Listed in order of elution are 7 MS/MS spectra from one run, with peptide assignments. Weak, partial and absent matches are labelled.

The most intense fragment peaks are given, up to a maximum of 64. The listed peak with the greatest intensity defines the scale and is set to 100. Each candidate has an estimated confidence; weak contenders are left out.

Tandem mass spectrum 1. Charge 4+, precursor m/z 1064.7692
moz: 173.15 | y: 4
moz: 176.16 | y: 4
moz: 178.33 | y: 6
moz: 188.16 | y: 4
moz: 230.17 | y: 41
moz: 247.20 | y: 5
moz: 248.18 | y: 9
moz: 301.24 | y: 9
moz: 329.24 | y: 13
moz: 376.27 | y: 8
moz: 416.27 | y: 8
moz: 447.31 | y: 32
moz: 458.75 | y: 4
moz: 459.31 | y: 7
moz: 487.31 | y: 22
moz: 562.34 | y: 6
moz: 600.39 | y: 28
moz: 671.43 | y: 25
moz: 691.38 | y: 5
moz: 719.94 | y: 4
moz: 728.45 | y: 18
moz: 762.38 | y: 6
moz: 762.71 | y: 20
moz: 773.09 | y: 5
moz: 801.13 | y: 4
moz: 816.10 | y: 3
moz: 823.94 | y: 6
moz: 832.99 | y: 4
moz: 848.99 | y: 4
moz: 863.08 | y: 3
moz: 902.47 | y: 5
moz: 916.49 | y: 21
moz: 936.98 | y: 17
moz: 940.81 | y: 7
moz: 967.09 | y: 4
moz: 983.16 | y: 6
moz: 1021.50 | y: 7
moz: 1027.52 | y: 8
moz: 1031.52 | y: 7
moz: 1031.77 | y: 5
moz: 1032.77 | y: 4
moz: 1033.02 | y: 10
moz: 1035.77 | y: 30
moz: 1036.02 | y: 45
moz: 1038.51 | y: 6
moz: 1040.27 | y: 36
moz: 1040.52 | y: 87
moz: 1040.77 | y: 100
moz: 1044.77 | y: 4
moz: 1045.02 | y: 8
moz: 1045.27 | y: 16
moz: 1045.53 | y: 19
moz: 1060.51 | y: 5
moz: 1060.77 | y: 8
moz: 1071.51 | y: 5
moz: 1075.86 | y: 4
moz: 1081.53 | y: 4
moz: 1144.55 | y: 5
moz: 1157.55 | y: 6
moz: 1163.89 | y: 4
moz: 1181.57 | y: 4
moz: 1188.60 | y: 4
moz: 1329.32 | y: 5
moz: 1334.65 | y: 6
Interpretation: (tmt)-VSALAGPS(ph)SDDENEEESK(tmt)PEK(tmt)EDEPQEDAK(tmt) (about even, 40%); or (tmt)-VSALAGPSS(ph)DDENEEESK(tmt)PEK(tmt)EDEPQEDAK(tmt) (less likely, 35%); or (tmt)-VSALAGPSSDDENEEES(ph)K(tmt)PEK(tmt)EDEPQEDAK(tmt) (less likely, 25%)
Same sequence; the site is what is uncertain.
Assigned peaks for the leading candidate:
- 376.27: y1
- 447.31: y2
- 562.34: y3
- 691.38: y4
- 916.49: y6
- 458.75: y6++
- 1045.53: y7
- 823.94: y10++
- 936.98: y12++
- 773.09: y14+++
- 816.10: y15+++
- 983.16: y19+++
- 1021.50: y20+++
- 329.24: b1
- 416.27: b2
- 487.31: b3
- 600.39: b4
- 671.43: b5
- 728.45: b6
- 1027.52: y7-H2O
- 301.24: a1
- 459.31: a3
- 1040.27: parent-H3PO4++++
- 1060.51: parent-NH3++++
- 230.17: intact tag
- 1040.52: parent-H3PO4++++ isotope
- 1040.77: parent-H3PO4++++ 2nd isotope
- 1060.77: parent-NH3++++ isotope

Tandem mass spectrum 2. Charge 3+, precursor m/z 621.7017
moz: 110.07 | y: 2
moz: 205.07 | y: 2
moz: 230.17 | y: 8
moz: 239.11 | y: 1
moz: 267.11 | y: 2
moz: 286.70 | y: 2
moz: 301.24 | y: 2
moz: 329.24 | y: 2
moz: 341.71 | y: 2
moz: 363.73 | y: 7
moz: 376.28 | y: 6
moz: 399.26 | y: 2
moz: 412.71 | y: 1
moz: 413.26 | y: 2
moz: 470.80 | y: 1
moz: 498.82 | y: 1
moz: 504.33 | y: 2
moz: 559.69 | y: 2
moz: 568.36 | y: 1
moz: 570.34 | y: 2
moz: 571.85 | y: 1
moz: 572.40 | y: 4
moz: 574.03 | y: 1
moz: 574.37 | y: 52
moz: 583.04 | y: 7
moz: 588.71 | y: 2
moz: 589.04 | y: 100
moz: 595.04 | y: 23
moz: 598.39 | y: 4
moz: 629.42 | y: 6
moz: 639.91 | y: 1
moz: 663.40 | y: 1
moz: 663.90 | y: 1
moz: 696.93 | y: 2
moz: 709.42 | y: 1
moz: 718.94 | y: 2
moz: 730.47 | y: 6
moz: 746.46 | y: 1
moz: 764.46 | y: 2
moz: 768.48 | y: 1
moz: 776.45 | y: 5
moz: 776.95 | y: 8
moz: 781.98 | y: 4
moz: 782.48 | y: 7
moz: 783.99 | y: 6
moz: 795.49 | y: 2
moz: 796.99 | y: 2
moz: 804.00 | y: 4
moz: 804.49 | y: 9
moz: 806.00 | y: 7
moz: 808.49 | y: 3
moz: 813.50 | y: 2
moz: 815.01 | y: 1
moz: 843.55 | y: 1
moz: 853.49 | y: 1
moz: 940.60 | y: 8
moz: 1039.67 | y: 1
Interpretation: (tmt)-VGTT(ph)RVPLTGPVK(tmt) (more likely than not, 80%); or (tmt)-VGT(ph)TRVPLTGPVK(tmt) (less likely, 20%)
Same sequence; the site is what is uncertain.
Assigned peaks for the leading candidate:
- 376.28: y1
- 572.40: y3
- 286.70: y3++
- 629.42: y4
- 730.47: y5
- 843.55: y6
- 940.60: y7
- 470.80: y7++
- 1039.67: y8
- 598.39: y9++
- 329.24: b1
- 412.71: b5++
- 639.91: y10-H3PO4++
- 718.94: y12-H3PO4++
- 570.34: b4-H3PO4
- 363.73: b5-H3PO4++
- 413.26: b6-H3PO4++
- 301.24: a1
- 589.04: parent-H3PO4+++
- 230.17: intact tag

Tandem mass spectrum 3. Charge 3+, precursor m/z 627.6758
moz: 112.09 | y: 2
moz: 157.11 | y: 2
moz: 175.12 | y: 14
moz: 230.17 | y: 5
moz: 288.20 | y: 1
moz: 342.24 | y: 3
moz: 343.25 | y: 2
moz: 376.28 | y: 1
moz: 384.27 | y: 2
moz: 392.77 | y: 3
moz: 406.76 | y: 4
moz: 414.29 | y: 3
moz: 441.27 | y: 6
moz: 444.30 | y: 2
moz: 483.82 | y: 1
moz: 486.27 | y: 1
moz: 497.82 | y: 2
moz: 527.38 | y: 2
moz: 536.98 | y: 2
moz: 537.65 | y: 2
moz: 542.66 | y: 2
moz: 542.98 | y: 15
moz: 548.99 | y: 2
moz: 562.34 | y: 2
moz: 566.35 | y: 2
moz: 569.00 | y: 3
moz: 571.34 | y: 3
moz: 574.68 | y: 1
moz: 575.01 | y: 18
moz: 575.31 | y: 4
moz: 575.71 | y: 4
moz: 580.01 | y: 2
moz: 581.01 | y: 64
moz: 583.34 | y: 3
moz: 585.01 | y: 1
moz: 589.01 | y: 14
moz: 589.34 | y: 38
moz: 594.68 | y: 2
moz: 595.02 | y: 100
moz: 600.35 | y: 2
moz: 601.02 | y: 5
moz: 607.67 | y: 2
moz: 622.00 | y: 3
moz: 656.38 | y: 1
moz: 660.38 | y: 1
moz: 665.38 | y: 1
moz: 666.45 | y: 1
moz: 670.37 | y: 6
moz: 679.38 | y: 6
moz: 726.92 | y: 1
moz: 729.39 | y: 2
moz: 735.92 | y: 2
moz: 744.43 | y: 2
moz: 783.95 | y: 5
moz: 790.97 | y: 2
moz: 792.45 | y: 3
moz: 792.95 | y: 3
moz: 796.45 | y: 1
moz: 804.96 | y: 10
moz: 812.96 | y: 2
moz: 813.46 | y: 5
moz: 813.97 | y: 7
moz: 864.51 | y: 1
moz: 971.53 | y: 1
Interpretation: (tmt)-LAIRES(ph)IESEIRR (almost certain, 99%)
Assigned peaks:
- 175.12: y1
- 444.30: y3
- 660.38: y5
- 343.25: b1
- 414.29: b2
- 527.38: b3
- 342.24: b4++
- 406.76: b5++
- 157.11: y1-H2O
- 971.53: y8-H3PO4
- 486.27: y8-H3PO4++
- 666.45: b4-NH3
- 441.27: b6-H3PO4++
- 497.82: b7-H3PO4++
- 562.34: b8-H3PO4++
- 670.37: b10-H3PO4++
- 726.92: b11-H3PO4++
- 804.96: b12-H3PO4++
- 595.02: parent-H3PO4+++
- 622.00: parent-NH3+++
- 112.09: immonium R-NH3
- 230.17: intact tag

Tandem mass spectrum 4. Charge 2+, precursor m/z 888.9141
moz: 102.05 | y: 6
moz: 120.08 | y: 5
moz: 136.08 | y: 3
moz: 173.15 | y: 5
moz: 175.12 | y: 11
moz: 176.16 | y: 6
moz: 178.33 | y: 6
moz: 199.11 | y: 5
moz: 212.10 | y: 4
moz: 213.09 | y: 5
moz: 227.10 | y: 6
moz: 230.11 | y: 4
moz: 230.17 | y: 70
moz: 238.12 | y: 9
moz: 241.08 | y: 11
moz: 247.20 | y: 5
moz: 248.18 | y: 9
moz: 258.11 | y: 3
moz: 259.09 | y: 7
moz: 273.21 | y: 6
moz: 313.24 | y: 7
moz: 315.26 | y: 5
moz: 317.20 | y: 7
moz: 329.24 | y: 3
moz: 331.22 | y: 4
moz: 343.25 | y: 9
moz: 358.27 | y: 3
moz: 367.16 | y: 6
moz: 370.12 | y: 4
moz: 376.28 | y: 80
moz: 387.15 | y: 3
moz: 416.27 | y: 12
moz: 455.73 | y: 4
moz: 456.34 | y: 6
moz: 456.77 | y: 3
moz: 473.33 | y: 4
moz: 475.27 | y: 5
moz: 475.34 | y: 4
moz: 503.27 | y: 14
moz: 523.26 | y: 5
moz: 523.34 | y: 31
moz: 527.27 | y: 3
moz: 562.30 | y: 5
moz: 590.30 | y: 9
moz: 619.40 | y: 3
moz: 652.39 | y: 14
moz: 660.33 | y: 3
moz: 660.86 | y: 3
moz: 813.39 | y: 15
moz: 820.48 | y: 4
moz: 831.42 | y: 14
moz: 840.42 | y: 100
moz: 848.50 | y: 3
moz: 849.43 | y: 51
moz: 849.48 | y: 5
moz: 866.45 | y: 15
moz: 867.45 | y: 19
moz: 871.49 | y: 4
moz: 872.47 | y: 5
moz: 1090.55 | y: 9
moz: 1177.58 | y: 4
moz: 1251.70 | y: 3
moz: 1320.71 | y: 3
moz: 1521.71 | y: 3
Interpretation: (tmt)-SGESPGS(ph)PFVSNFR (highly likely, 85%)
Assigned peaks:
- 175.12: y1
- 523.26: y4
- 866.45: y7
- 317.20: b1
- 503.27: b3
- 590.30: b4
- 849.43: y7-NH3
- 813.39: b7-H3PO4
- 475.27: a3
- 562.30: a4
- 102.05: immonium E
- 120.08: immonium F
- 230.17: intact tag

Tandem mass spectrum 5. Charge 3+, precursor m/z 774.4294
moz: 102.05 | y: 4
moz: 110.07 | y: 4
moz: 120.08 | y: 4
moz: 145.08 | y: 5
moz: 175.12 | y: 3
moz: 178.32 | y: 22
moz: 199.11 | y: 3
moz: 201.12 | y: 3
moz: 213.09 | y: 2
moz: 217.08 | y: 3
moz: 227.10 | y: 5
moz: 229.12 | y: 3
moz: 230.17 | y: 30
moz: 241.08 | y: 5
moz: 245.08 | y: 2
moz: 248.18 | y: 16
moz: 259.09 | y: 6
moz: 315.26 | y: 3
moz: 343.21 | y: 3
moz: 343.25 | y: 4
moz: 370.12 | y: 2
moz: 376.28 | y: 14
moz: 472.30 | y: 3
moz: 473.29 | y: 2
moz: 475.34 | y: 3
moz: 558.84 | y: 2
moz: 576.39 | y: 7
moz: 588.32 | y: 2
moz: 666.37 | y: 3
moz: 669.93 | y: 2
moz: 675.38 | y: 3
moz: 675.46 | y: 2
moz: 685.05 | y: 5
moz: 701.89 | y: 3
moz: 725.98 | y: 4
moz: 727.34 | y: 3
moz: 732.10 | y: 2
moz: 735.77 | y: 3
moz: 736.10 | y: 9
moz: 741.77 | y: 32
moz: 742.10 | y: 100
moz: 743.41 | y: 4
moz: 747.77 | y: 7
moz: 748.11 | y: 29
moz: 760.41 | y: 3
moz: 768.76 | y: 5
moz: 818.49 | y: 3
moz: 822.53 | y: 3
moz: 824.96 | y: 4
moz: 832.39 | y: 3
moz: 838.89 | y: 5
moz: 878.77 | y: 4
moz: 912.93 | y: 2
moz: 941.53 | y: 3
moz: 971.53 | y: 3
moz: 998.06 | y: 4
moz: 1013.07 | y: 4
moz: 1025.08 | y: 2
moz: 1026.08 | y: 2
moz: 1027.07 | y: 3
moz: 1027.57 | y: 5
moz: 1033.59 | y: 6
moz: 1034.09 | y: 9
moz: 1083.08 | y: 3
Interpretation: (tmt)-LENSSGSK(tmt)S(ph)AFVTVK(tmt) (about even, 50%); or (tmt)-LENSSGS(ph)K(tmt)SAFVTVK(tmt) (about even, 45%)
Same sequence; the site is what is uncertain.
Assigned peaks for the leading candidate:
- 376.28: y1
- 475.34: y2
- 576.39: y3
- 675.46: y4
- 822.53: y5
- 824.96: y11++
- 343.25: b1
- 472.30: b2
- 760.41: b5
- 315.26: a1
- 741.77: parent-H3PO4+++
- 768.76: parent-NH3+++
- 102.05: immonium E
- 120.08: immonium F
- 230.17: intact tag

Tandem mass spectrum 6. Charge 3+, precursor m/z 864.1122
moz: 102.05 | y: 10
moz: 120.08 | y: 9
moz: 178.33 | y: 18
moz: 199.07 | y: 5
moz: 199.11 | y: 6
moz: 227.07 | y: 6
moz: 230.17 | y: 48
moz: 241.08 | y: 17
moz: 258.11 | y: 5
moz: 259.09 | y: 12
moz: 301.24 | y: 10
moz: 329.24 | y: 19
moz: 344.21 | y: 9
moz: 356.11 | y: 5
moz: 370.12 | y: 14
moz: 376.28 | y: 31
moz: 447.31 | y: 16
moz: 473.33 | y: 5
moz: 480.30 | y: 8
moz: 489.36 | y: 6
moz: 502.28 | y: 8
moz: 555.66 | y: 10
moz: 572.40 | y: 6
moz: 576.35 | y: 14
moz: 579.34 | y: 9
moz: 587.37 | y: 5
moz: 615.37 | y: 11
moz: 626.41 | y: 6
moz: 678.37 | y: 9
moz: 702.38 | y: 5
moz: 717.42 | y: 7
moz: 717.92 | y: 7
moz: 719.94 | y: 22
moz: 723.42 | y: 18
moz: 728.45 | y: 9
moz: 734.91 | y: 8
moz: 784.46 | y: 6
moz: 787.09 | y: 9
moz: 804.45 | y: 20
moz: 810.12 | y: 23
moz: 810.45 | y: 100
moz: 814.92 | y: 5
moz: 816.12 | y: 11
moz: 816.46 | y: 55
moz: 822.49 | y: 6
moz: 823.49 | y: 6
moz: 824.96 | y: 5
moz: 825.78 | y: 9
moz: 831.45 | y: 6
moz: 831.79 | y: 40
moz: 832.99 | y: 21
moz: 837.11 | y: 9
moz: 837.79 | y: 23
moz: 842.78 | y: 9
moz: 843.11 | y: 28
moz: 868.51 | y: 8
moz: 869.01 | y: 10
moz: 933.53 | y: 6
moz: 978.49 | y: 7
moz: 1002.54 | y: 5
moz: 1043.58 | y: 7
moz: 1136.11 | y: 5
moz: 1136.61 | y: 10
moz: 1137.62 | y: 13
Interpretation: (tmt)-NTGIIC(mmts)TIGPASRS(ph)VEM(ox)LK(tmt) (more likely than not, 70%); or (tmt)-NTGIIC(mmts)TIGPAS(ph)RSVEM(ox)LK(tmt) (less likely, 20%)
Same sequence; the site is what is uncertain.
Assigned peaks for the leading candidate:
- 376.28: y1
- 489.36: y2
- 344.21: b1
- 502.28: b3
- 615.37: b4
- 728.45: b5
- 978.49: b7
- 572.40: y3-CH4SO
- 933.53: y6-H3PO4
- 814.92: b14-H3PO4++
- 587.37: a4
- 831.45: parent-H3PO4+++
- 842.78: parent-CH4SO+++
- 102.05: immonium E
- 230.17: intact tag

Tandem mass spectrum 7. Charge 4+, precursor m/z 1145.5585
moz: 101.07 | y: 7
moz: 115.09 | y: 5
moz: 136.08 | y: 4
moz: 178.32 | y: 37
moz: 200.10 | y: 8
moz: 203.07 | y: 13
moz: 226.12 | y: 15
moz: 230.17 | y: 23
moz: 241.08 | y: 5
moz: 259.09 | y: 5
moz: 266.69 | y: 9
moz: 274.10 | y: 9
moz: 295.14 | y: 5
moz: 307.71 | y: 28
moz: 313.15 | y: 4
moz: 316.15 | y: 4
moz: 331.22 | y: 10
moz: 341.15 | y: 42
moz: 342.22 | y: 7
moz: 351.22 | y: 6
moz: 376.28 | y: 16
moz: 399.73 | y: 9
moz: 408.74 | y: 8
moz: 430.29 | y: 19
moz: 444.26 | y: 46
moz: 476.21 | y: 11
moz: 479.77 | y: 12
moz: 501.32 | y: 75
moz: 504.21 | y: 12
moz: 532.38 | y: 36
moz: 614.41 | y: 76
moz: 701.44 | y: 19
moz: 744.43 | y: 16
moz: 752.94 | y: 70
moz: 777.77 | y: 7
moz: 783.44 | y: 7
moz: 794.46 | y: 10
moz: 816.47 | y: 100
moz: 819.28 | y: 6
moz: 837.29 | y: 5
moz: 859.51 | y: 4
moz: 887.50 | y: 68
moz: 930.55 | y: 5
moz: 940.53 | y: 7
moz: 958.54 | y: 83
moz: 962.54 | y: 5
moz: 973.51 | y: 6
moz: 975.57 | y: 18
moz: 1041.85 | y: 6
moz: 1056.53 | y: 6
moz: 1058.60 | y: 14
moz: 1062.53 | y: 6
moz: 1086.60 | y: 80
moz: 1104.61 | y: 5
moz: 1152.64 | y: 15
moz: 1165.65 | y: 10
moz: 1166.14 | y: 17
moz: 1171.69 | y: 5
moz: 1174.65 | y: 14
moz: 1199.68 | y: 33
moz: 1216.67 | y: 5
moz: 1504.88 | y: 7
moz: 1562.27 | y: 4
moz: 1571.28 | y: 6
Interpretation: (tmt)-TVAISDAAQLPQDYC(mmts)TT(ph)PGGTLFSTT(ph)PGGTRIIYDRK(tmt) (about even, 50%); or (tmt)-TVAISDAAQLPQDY(ph)C(mmts)TTPGGTLFSTT(ph)PGGTRIIYDRK(tmt) (less likely, 15%); or (tmt)-TVAISDAAQLPQDYC(mmts)T(ph)TPGGTLFSTT(ph)PGGTRIIYDRK(tmt) (less likely, 10%)
Same sequence; the site is what is uncertain.
Assigned peaks for the leading candidate:
- 376.28: y1
- 532.38: y2
- 266.69: y2++
- 1504.88: y11
- 752.94: y11++
- 331.22: b1
- 430.29: b2
- 501.32: b3
- 614.41: b4
- 701.44: b5
- 816.47: b6
- 887.50: b7
- 958.54: b8
- 1086.60: b9
- 1199.68: b10
- 744.43: y11-NH3++
- 794.46: y12-H3PO4++
- 1174.65: y20-H3PO4++
- 940.53: b8-H2O
- 859.51: a7
- 930.55: a8
- 1058.60: a9
- 1171.69: a10
- 200.10: internal AQ
- 203.07: internal SD
- 226.12: internal PQ
- 274.10: internal SDA
- 313.15: internal PGGT
- 316.15: internal ISD
- 341.15: internal PQD
- 504.21: internal PQDY
- 101.07: immonium Q
- 136.08: immonium Y
- 230.17: intact tag

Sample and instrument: The analysed material came from Mus musculus. Sample details: strain: C57BL/6J; material: quadriceps muscle; extract: TiO2 phosphopeptide enrichment (acetyl-lysine flow-through); sex: male; mixed groups: young, aged, aged + Corylin, pooled reference. Proteolytic enzyme: trypsin. Instrument used: Orbitrap Fusion Lumos.